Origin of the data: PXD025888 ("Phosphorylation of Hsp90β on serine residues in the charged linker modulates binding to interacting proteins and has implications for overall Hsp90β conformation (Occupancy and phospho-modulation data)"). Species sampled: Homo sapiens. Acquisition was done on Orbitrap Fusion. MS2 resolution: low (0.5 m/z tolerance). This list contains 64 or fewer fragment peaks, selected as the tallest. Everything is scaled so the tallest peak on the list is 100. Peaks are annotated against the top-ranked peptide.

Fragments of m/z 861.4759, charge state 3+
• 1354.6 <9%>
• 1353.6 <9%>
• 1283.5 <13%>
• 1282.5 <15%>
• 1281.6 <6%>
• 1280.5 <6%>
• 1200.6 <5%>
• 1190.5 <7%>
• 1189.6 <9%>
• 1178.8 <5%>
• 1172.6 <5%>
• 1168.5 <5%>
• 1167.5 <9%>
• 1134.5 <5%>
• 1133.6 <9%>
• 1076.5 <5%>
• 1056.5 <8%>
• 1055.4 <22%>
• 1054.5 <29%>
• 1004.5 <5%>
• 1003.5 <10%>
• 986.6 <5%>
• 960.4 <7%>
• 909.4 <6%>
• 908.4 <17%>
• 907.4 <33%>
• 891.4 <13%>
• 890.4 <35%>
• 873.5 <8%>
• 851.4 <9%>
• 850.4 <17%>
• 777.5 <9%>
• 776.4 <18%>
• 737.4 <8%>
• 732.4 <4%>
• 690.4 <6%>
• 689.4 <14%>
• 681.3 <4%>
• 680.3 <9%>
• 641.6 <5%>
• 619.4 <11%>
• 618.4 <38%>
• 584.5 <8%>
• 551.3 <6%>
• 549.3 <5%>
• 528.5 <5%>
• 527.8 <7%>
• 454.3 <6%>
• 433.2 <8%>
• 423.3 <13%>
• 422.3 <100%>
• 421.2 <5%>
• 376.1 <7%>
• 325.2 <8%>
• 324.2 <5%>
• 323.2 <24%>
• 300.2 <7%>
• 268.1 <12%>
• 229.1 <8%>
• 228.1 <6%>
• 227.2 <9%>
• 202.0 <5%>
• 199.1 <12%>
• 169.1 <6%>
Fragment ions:
mz,ion
199.1,a2
227.2,b2
268.1,y2
325.2,y3
421.2,b4
422.3,y4
423.3,y4 M+1
549.3,b5
618.4,y6
619.4,y6 M+1
689.4,y7
690.4,y7 M+1
776.4,y8
873.5,y9-NH3
890.4,y9
891.4,y9 M+1
986.6,y10-NH3
1003.5,y10
1004.5,y10 M+1
1076.5,b10
1133.6,b11
1134.5,b11 M+1
1172.6,y12-NH3
1178.8,y23++
1189.6,y12
1190.5,y12 M+1
1280.5,b12
1281.6,b12 M+1
First choice: IIPPQPMEGLGFLDALNSAPVPGIK(+8.01)
Confidence: very strong
Competing matches: nothing close
PTMs: a heavy SILAC label on K25 | Calculated monoisotopic mass: 2581.4069 Da | Mass error: -0.4 ppm | Matched intensity: 52% | Bond coverage: 15 of 24 | Taxon: Homo sapiens | Order not fixed by the main ion series: P6-L10, D14-A15, P20-V21, I24-K25